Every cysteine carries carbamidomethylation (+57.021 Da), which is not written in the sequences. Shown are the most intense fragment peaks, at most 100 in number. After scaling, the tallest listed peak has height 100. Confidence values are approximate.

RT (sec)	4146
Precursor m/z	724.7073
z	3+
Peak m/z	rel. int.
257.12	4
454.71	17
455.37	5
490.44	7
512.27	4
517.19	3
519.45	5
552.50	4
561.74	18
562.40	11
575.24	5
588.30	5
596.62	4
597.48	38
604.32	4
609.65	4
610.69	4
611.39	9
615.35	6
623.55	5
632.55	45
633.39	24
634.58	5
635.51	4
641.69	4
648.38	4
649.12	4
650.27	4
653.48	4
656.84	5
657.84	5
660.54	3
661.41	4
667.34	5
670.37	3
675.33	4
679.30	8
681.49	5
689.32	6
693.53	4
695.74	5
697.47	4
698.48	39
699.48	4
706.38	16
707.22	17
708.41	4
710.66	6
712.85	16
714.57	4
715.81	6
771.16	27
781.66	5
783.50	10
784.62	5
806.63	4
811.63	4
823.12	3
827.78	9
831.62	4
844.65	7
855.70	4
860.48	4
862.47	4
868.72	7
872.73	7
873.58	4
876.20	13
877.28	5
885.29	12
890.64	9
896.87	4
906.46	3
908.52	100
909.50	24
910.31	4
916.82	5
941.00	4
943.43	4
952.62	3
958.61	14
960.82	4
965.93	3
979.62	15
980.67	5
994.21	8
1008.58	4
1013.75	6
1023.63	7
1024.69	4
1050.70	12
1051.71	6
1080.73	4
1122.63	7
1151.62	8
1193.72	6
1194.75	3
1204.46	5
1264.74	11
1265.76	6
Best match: ANAFDIPFFVAAPLSTFDTK
ID confidence: 99%
Chemical formula: C104H150N22O29
Calculated monoisotopic mass: 2171.0939 Da
Error: +2.8 ppm
Intensity explained: 56%
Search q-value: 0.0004
From protein: Methylthioribose-1-phosphate isomerase (mtnA, O31662)
Position in protein: 261-280
Measured neutral mass: 2171.100 Da
What each peak is: {"257.12": "b3", "561.74": "b10^2", "597.48": "b11^2", "611.39": "y5", "615.35": "b6-NH3", "632.55": "b6", "633.39": "b6 13C", "698.48": "y6", "699.48": "y6 13C", "771.16": "y14^2", "827.78": "y15^2", "876.20": "y16-H2O^2", "885.29": "y16^2", "890.64": "y8-H2O", "908.52": "y8", "909.50": "y8 13C", "958.61": "y17^2", "979.62": "y9", "980.67": "y9 13C", "994.21": "y18^2", "1023.63": "b9", "1024.69": "b9 13C", "1050.70": "y10", "1051.71": "y10 13C", "1122.63": "b10", "1193.72": "b11", "1194.75": "b11 13C", "1264.74": "b12", "1265.76": "b12 13C"}

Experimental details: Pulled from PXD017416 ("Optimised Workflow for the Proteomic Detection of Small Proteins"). The specimen is from Bacillus subtilis subsp. subtilis str. 168. Conditions of this sample: strain: 168 trp+; material: cells (intracellular proteins); extract: Lys-C digest; method: LTQ Orbitrap Elite, CID. These are CID spectra. The fragment scans are low resolution (about ±0.5 m/z).